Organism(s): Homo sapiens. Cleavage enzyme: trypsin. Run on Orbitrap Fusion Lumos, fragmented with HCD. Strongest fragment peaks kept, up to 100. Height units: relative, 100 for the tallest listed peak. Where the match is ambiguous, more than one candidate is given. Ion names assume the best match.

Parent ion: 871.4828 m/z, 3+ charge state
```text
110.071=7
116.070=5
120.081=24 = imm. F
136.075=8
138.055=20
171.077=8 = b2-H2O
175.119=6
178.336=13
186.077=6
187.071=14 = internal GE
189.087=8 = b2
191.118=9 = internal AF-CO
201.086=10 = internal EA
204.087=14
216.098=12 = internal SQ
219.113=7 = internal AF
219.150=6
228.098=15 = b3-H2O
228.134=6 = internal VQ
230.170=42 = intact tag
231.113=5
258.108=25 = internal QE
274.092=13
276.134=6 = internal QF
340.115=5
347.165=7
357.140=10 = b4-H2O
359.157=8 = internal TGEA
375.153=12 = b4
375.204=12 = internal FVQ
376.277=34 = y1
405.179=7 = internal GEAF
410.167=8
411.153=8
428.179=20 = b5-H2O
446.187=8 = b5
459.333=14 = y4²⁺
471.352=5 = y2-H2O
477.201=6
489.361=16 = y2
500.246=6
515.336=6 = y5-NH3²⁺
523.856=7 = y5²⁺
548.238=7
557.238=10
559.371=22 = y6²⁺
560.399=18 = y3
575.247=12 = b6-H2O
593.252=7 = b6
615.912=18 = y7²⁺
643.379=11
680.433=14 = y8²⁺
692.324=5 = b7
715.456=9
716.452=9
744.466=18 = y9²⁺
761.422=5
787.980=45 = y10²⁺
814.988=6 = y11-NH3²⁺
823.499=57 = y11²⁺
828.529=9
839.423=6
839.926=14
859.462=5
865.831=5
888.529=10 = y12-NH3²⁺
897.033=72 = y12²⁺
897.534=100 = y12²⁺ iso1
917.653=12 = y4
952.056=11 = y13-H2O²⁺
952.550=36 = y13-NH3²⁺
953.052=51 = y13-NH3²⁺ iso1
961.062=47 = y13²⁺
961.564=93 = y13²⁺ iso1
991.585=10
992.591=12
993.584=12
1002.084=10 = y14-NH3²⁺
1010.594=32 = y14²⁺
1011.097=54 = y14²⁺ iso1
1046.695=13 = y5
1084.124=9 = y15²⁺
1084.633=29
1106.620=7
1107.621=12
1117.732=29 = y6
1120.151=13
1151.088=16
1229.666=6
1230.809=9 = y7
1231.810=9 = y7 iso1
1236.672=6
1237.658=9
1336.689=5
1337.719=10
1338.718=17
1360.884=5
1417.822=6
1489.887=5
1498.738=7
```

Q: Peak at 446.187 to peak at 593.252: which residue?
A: The gap equals 147.065 and corresponds to phenylalanine (F), which has a residue mass of 147.068.

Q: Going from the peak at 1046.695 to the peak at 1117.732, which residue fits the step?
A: Subtraction gives 71.037, which matches the residue mass of alanine (A) (71.037).

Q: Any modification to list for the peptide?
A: Yes, it bears a TMT 6/10/11-plex tag on K17 and a TMT 6/10/11-plex tag on K20.

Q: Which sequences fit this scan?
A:
1) STGEAFVQFASQEIAEK[+229.1629]ALK[+229.1629] (very strong, 99%)